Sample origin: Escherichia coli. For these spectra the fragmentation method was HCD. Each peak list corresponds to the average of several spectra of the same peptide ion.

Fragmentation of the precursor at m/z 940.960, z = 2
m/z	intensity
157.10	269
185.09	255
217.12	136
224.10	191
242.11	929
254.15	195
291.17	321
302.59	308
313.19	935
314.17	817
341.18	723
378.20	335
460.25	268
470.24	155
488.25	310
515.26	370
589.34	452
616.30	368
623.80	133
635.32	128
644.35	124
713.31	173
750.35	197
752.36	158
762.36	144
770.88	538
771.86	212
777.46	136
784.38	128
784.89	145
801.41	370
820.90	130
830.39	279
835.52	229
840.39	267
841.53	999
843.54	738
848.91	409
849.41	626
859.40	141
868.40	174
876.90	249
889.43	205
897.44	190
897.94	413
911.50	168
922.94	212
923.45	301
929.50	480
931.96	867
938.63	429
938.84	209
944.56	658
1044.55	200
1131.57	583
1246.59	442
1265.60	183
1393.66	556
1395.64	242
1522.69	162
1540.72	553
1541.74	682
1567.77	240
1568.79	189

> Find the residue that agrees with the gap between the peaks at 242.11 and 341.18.
It works out to 99.07, which fits valine (V) (residue mass 99.07).

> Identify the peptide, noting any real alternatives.
#1 SPGVFFDSDKGKTHSSGK [very strong]

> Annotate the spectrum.
- a(2), 157.10
- b(2), 185.09
- b(3)-H2O, 224.10
- b(3), 242.11
- internal-PGV, 254.15
- y(3), 291.17
- a(4), 313.19
- b(4), 341.18
- y(4), 378.20
- a(5), 460.25
- b(5)-H2O, 470.24
- b(5), 488.25
- y(5), 515.26
- y(6), 616.30
- y(12)++, 623.80
- b(6), 635.32
- b(7), 750.35
- b(14)++, 752.36
- y(14)-NH3++, 762.36
- y(14)++, 770.88
- y(8)-NH3, 784.38
- y(8), 801.41
- b(16)-H2O++, 830.39
- y(16)-NH3++, 840.39
- y(16)++, 848.91
- y(16)++ M+1, 849.41
- b(17)-NH3++, 859.40
- y(17)++, 897.44
- y(9)-H2O, 911.50
- y(9), 929.50
- parent-H2O++, 931.96
- y(10), 1044.55
- y(11), 1131.57
- y(12), 1246.59
- b(12), 1265.60
- y(13), 1393.66
- y(14)-H2O, 1522.69
- y(14), 1540.72
- y(14) M+1, 1541.74

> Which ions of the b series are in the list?
b2, b3, b4, b5, b6, b7, b12 and b14.